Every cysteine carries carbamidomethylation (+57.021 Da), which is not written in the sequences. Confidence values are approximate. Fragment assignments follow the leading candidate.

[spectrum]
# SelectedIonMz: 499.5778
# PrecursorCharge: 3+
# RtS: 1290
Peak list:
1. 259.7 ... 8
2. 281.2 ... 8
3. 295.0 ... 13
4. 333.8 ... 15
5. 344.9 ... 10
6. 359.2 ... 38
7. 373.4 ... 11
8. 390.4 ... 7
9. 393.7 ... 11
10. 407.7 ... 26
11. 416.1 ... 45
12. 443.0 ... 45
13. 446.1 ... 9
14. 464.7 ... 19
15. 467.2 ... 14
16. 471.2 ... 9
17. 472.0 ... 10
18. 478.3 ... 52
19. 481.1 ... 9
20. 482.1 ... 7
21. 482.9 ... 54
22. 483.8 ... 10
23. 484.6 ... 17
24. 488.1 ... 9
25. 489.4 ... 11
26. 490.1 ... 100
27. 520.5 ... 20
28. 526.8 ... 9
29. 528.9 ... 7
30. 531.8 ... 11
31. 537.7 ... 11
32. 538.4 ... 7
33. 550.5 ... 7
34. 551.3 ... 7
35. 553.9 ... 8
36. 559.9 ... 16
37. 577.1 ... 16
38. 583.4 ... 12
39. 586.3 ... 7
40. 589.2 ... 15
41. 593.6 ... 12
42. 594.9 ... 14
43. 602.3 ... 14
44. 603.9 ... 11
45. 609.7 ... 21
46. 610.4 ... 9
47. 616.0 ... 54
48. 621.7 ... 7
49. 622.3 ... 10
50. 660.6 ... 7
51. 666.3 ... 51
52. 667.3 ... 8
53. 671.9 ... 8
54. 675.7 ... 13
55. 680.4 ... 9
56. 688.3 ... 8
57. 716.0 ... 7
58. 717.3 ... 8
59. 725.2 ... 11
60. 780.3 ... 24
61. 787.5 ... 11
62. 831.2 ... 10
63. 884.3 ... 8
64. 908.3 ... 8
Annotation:
b4++: 259.7
b5++: 295.0
y5++: 333.8
b6++: 359.2
b7++: 416.1
b8++: 464.7
y8++: 490.1
b9++: 528.9
y4-H2O+: 551.3
b5+: 589.2
b10++: 602.3
y5+: 666.3
y5+ M+1: 667.3
b11++: 675.7
y11++: 680.4
b6+: 717.3
y6+: 780.3
y7+: 908.3
First choice: HWHGAQNPQFFK
Conf.: confident
Not ruled out: none found
Mods: none; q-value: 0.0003; Precursor neutral mass: 1495.712 Da; Stretches of unproven order: W2-G4

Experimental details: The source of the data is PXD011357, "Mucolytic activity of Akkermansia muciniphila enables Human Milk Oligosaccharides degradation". The sample was sourced from Akkermansia muciniphila ATCC BAA-835. Recorded for this sample: strain: Muc T (ATCC BAA-835); material: cells; genotype: wild type; medium: basal medium with 0.5% purified mucin; time: 15 h. Digestion was done with trypsin. Mass spectrometer: LTQ Orbitrap. Fragmentation method: CID. Fragment masses are of low resolution, good to about 0.5 m/z.